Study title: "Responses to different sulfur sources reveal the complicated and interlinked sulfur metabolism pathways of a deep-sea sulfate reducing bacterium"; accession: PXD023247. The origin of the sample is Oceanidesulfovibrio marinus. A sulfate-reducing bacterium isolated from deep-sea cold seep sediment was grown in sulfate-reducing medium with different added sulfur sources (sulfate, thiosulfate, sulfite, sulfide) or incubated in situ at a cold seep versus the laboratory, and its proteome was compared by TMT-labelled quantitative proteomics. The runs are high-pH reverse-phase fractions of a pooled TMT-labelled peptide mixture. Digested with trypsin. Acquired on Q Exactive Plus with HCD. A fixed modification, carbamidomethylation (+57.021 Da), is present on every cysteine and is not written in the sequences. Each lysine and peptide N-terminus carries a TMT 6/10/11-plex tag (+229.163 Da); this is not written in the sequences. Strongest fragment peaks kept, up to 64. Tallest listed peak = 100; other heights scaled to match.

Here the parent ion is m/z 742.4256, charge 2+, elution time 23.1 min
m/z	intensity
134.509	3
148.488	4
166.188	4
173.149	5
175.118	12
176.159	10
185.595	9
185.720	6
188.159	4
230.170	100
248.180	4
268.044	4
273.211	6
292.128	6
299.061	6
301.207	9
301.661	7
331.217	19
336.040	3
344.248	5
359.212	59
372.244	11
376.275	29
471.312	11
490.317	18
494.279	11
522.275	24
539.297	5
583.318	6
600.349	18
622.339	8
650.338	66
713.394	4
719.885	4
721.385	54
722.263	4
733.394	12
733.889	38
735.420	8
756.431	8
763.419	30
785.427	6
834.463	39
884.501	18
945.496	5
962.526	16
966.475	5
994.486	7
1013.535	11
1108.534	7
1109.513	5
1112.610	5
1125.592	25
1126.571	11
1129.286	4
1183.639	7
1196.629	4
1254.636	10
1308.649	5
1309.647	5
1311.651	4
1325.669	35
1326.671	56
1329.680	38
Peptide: AAVEQGVPAGSIR [fairly confident, 90%]
Elemental formula: C61[13C]4H111N18[15N]O20
Bonds covered: 8 of 12
Protein's organism: Oceanidesulfovibrio marinus
Order not shown by the fragments: P8-I12
Peak labels: cleaved tag at 230.170, b4 at 600.349, b7 at 884.501, y1 at 175.118, y10 at 1013.535, b3 at 471.312, b2 at 372.244, b1 at 301.207, y8 at 756.431, y12 at 1183.639, a1 at 273.211, y6-NH3 at 583.318, b6 at 785.427, a2 at 344.248, y11 at 1112.610